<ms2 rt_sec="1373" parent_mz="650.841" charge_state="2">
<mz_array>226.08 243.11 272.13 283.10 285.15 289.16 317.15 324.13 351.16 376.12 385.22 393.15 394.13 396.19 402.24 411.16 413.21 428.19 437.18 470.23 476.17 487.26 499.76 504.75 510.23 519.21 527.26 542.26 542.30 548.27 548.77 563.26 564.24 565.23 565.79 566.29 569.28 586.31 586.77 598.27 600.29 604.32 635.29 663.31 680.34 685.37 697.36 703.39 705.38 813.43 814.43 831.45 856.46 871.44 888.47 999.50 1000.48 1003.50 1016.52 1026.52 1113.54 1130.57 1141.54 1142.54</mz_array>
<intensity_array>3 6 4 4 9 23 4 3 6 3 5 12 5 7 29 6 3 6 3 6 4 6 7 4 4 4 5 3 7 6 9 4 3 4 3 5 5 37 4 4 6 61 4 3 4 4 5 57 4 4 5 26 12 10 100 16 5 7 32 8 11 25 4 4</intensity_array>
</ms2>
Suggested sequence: GINQGQVW[+15.9949]IGGR
Confidence in the match: high
Mods: oxidation on W8
Monoisotopic mass: 1299.6684 Da
Protein match: Bone marrow proteoglycan (Prg2, Q61878)
Location: 152-163
Protein's organism: Mus musculus
Neutral mass: 1299.667 Da
Fragment matches:
ion	m/z
int(NQ)	243.11
y3-NH3	272.13
b3	285.15
y3	289.16
y4-NH3	385.22
b4-NH3	396.19
y4	402.24
b4	413.21
int(NQGQ)	428.19
b5	470.23
y10(2+)	565.79
y5	604.32
b7-NH3	680.34
b7	697.36
y6	703.39
y7-NH3	814.43
y7	831.45
y8-NH3	871.44
y8	888.47
y9-NH3	999.50
y9	1016.52
y10-NH3	1113.54
y10	1130.57

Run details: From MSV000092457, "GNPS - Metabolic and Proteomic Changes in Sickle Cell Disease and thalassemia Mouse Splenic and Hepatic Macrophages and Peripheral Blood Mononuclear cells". The sample was prepared from Mus musculus. Experimental condition: material: spleen macrophages; health: beta-thalassemia; genotype: Hbbth3/+ (heterozygous beta1/beta2 globin deletion). The digesting enzyme was trypsin. Measured on timsTOF Pro 2.